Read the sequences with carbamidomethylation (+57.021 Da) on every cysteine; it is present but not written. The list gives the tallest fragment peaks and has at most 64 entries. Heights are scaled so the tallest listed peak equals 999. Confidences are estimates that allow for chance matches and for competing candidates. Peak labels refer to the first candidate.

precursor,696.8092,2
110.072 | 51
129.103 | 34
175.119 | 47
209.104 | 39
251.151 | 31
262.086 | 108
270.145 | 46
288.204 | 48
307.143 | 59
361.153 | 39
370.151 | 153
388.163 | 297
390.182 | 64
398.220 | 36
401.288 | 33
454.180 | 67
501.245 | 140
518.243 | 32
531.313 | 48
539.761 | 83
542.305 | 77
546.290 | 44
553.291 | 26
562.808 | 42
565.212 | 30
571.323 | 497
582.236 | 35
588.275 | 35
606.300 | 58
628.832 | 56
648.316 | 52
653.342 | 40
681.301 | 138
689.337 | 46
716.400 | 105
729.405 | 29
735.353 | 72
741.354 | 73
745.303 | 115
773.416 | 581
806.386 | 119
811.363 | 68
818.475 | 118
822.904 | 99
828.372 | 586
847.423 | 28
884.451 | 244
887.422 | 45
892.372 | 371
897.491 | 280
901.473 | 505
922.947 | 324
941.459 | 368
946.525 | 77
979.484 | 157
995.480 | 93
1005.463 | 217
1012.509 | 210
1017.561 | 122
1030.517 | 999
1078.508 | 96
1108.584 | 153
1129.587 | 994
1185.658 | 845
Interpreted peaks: 828.372 y6-CH4SO, 892.372 y6, 941.459 y7-CH4SO, 388.163 b3, 1005.463 y7, 370.151 b3-H2O, 501.245 b4, 681.301 y5-CH4SO, 745.303 y5, 454.180 y3, 390.182 y3-CH4SO, 307.143 y2, 648.316 b5, 110.072 immonium H, 582.236 y4, 129.103 y1-H2O, 518.243 y4-CH4SO, 565.212 y4-NH3
Peptide: SYHIFYQM(ox)CK
Assignment confidence: very high
Mods: oxidation on M8; Calculated mass: 1391.6002 Da; Precursor mass error: +2.6 ppm; Matched intensity: 26%; Bond coverage: 6 of 9; Source protein: Myosin-A (O00934); Location: 288-297; Measured neutral mass: 1391.604 Da; Stretches of unproven order: S1-H3, C9-K10
Apparently also in the isolation window: TCVEQGGLEEIR, 2+, precursor 695.84. Ions: 175.119 y1, 262.086 b2, 288.204 y2, 361.153 b3, 546.290 y4, 716.400 y6, 773.416 y7, 901.473 y8, 1030.517 y9, 1129.587 y10

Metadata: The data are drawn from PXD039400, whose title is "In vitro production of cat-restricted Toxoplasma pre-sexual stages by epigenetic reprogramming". Organisms in this study: Homo sapiens and Toxoplasma gondii RH. Recorded for this sample: strain: RH AP2XII-1 mAID / AP2XI-2 mAID; material: infected human foreskin fibroblast cells; genotype: AP2XII-1 and AP2XI-2 conditional double knockdown (auxin-inducible degron); treatment: indole-3-acetic acid (AP2 depletion); time: 48 h; medium: DMEM with 10% fetal bovine serum. The proteins underwent trypsin digestion. The instrument in this experiment was Q Exactive HF.